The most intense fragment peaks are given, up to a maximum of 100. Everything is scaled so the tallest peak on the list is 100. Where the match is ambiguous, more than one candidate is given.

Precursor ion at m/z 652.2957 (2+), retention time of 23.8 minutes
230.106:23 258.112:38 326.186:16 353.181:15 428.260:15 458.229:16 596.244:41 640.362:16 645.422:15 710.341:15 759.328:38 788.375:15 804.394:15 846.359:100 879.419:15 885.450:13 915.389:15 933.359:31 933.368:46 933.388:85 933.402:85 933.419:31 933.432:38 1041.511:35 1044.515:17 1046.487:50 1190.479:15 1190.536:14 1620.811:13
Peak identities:
596.244,y4
759.328,y5
846.359,y6
933.388,y7
1046.487,y8
1190.536,y10
258.112,b3
458.229,b5
915.389,y7-H2O
353.181,b4-H2O
230.106,a3
What it could be:
  [+42.0106]-AGSLSSYEYER (99%)
Modified residues: acetylation on the N-terminus; Theoretical neutral mass: 1302.5728 Da; Precursor mass error: +3.1 ppm; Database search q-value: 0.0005

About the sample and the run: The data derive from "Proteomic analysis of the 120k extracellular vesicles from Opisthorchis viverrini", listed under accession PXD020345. Biological source: Opisthorchis viverrini. The sample: material: 120k extracellular vesicles from adult worm excretory/secretory products; medium: RPMI 1640 with 1% glucose; extract: intravesicular cargo proteins (sonication release); fraction: gel slice 3. Enzyme: trypsin. Spectrometer: TripleTOF 6600.